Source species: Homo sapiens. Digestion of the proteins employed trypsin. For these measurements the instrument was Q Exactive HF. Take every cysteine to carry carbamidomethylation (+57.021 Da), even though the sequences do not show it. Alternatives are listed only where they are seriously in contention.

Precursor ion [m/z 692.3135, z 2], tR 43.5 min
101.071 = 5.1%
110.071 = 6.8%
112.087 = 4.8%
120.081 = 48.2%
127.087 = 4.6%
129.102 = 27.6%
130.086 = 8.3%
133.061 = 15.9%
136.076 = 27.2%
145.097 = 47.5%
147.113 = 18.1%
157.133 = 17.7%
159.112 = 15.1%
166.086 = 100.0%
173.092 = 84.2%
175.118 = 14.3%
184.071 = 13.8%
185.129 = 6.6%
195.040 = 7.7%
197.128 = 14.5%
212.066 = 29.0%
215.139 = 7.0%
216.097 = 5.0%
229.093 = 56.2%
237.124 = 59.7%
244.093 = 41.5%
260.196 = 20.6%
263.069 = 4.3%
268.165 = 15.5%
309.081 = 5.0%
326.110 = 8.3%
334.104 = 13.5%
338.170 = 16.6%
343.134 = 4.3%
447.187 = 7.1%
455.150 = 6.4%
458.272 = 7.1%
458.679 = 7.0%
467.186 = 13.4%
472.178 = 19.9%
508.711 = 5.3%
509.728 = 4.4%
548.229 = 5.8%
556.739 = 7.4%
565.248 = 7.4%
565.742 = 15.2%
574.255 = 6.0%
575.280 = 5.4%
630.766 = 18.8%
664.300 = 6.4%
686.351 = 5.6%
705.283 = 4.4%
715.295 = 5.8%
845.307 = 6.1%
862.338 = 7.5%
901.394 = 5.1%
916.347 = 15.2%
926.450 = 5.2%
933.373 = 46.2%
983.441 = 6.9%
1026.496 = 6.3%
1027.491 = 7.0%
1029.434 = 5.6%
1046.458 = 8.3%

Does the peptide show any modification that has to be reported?
Yes: oxidation on M7.

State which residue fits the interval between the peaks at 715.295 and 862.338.
The separation is 147.043, consistent with methionine (M) with oxidation at residue mass 147.035.

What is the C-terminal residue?
F (phenylalanine).

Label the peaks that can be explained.
166.086  y_1
237.124  y_2
338.170  y_3
229.093  b_2
343.134  b_3
472.178  b_4
715.295  b_6
862.338  b_7
933.373  b_8
467.186  b_8²⁺
1046.458  b_9
574.255  b_10²⁺
212.066  b_2-NH3
326.110  b_3-NH3
455.150  b_4-NH3
845.307  b_7-NH3
916.347  b_8-NH3
458.679  b_8-NH3²⁺
1029.434  b_9-NH3
565.248  b_10-H2O²⁺
565.742  b_10-NH3²⁺
145.097  internal TA-CO
157.133  internal AL-CO
173.092  internal TA
185.129  internal AL
197.128  internal LT-H2O
215.139  internal LT
216.097  internal NE-CO
244.093  internal NE
263.069  internal DM(ox)
334.104  internal DM(ox)A
120.081  imm. F

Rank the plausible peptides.
NNNEKDM(ox)ALTAF
Estimated confidence: firm, 99%

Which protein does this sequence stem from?
Complement C3 (C3, P01024), residues 1135 to 1146.

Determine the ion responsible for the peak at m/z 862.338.
The peak at m/z 862.338 is assigned to b_7, which represents the first 7 residues (NNNEKDM), charge 1+.

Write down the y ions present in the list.
y1, y2 and y3.